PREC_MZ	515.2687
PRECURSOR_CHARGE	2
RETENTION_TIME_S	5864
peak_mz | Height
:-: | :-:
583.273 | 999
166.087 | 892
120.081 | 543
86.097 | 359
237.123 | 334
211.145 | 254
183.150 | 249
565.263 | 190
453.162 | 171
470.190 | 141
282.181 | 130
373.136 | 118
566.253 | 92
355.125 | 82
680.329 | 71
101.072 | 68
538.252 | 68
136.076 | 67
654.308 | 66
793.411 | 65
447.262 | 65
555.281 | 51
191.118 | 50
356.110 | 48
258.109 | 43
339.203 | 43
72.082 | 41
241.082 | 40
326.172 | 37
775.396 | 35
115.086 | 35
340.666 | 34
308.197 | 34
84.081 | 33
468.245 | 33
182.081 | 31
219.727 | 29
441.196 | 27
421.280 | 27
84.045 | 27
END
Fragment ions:
- y1 +F, 166.09
- y2 +A, 237.12
- y4 +PL, 447.26
- b2 +QE, 258.11
- b3 +D, 373.14
- b4 +P, 470.19
- b5 +L, 583.27
- b6 +P, 680.33
- b7 +L, 793.41
- b2-NH3, 241.08
- b3-H2O, 355.13
- b3-NH3, 356.11
- b4-NH3, 453.16
- b5-H2O, 565.26
- b5-NH3, 566.25
- b7-H2O, 775.40
- a1, 101.07
- a5, 555.28
- PL-CO internal, 183.15
- PL internal, 211.15
- PLA internal, 282.18
- PLP internal, 308.20
- DPL internal, 326.17
- PLPL internal, 421.28
- imm. E-H2O, 84.05
- imm. L/I, 86.10
- imm. F, 120.08
Candidate sequences:
  QEDPLPLAF 99%
Elemental formula: C48H72N10O15; Calculated monoisotopic mass: 1028.5179 Da; Precursor mass error: +4.8 ppm; Share of listed intensity explained: 90%; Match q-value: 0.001; Protein: Notchless protein homolog 1 (NLE1, Q9NVX2); Position in protein: 54-62; Organism: Homo sapiens; Measured neutral mass: 1028.523 Da; Order not fixed by the main ion series: Q1-E2

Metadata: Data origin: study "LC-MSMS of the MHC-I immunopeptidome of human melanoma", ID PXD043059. The sample is from Homo sapiens. The study maps the MHC class I immunopeptidome of human melanoma to identify tumor antigens for immunotherapy. HLA class I-bound peptides were immunopurified and sequenced by LC-MS/MS, and the peptides were identified against sample-specific databases built from RNA-sequencing. The deposited runs come from several melanoma samples (cell lines or tumor tissues), each injected once or twice, with no treatment groups. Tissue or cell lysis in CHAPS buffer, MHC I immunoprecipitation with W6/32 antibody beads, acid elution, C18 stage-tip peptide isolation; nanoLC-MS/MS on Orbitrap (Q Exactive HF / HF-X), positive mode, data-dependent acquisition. The sample: extract: MHC class I immunoprecipitated peptides. The workflow contained no protease digestion step.